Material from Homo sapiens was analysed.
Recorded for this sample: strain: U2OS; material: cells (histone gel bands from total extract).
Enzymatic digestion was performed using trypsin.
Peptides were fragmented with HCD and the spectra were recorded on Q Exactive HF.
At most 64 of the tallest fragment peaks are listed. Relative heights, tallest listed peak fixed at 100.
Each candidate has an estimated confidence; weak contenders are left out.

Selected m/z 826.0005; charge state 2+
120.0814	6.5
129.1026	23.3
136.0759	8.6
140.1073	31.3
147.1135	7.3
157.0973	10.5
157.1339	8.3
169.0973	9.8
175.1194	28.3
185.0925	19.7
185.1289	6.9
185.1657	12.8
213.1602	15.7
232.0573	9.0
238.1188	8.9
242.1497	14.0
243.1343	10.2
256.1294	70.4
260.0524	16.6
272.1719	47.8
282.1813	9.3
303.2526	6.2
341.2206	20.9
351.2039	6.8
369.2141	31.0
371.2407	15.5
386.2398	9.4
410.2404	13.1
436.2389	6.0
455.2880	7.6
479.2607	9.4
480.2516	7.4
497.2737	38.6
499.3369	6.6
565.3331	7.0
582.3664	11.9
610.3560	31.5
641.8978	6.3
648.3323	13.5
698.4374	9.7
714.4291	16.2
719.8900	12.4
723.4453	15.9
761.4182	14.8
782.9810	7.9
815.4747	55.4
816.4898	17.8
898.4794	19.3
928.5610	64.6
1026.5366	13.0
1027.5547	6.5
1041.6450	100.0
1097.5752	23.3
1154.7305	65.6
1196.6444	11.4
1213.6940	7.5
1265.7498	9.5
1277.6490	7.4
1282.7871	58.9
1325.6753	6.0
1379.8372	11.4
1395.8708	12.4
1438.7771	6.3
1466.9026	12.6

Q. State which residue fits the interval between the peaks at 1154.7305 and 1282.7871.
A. The separation is 128.0566, consistent with glutamine (Q) at residue mass 128.0586.

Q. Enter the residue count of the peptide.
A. Length: 15 residues.

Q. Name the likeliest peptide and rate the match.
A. SPALQILLTNTKVPR (prob. 99%)

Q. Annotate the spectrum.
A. 175.12 = y1 | 272.17 = y2 | 371.24 = y3 | 499.34 = y4 | 714.43 = y6 | 815.47 = y7 | 928.56 = y8 | 1041.65 = y9 | 1154.73 = y10 | 1282.79 = y11 | 641.90 = y11 2+ | 1395.87 = y12 | 698.44 = y12 2+ | 1466.90 = y13 | 185.09 = b2 | 256.13 = b3 | 369.21 = b4 | 497.27 = b5 | 610.36 = b6 | 723.45 = b7 | 1379.84 = b13 | 1265.75 = y11-NH3 | 238.12 = b3-H2O | 351.20 = b4-H2O | 479.26 = b5-H2O | 480.25 = b5-NH3 | 157.10 = a2 | 341.22 = a4 | 582.37 = a6 | 157.13 = AL-CO internal | 169.10 = PA internal | 185.13 = AL internal | 242.15 = LQ internal | 282.18 = PAL internal | 410.24 = PALQ internal

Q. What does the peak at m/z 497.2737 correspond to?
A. At m/z 497.2737: b5, corresponding to the first 5 residues (SPALQ), charge 1+.